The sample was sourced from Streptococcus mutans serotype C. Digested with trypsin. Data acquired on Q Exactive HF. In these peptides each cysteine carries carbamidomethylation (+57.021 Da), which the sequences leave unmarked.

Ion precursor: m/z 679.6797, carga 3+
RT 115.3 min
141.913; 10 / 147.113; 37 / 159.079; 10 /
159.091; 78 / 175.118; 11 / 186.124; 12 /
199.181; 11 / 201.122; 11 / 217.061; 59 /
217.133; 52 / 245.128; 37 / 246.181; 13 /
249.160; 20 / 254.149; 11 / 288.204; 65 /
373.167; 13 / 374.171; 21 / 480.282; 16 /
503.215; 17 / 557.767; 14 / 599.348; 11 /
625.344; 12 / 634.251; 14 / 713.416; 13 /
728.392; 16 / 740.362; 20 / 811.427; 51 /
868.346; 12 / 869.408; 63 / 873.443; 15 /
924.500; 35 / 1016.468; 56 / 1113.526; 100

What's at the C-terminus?
K, lysine.

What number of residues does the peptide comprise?
The peptide has 17 residues.

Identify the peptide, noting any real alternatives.
GKGPVWWLPFEEMYAVK (99%)

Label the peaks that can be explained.
ion	m/z
y1	147.113
Imm-W	159.091
b2	186.124
int(PF-28)	217.133
int(PF)	245.128
y2	246.181
int(GPV)	254.149
int(WW)	373.167
int(PFE)	374.171
y4	480.282
int(PFEE)	503.215
b6	625.344
int(PFEEM)	634.251
y6	740.362
b7	811.427
y7	869.408
b8	924.500
y8	1016.468
y9	1113.526